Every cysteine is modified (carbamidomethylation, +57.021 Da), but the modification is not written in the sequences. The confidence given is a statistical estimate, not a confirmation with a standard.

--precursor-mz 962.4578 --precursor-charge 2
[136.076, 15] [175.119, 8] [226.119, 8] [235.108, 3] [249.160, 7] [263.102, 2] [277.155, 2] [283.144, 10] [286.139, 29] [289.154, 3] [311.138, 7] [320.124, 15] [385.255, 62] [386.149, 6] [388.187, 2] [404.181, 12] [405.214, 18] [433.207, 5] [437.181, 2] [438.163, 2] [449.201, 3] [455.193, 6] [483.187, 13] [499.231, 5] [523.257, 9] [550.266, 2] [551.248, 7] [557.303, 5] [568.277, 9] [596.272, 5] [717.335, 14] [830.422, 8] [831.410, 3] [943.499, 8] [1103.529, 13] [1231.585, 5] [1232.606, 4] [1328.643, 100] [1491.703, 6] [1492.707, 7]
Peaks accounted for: {"imm. Y": 136.076, "y1": 175.119, "PQ internal": 226.119, "DF-28 internal": 235.108, "DF internal": 263.102, "FY-28 internal": 283.144, "b3": 286.139, "FY internal": 311.138, "GDF internal": 320.124, "y3": 385.255, "PQC internal": 386.149, "a4": 405.214, "b4": 433.207, "GDFY internal": 483.187, "PQCL internal": 499.231, "y5": 557.303, "a5": 568.277, "b5": 596.272, "y6": 717.335, "y7": 830.422, "y8": 943.499, "y9": 1103.529, "y10": 1231.585, "y11": 1328.643, "y12": 1491.703, "y12 M+1": 1492.707}
ID: IGDFYPQCLLCGDPLR
Estimated confidence: 99%
Theoretical neutral mass: 1922.9019 Da | Mass error: -0.4 ppm | Protein: Purine nucleoside phosphorylase DeoD-type (deoD, P56463) | Location: 9-24 | Protein's organism: Helicobacter pylori | Measured neutral mass: 1922.901 Da | Order not shown by the fragments: I1-D3, G12-D13, P14-L15

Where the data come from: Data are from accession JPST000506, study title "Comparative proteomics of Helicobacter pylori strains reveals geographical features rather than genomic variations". Peptides were generated by digestion with trypsin.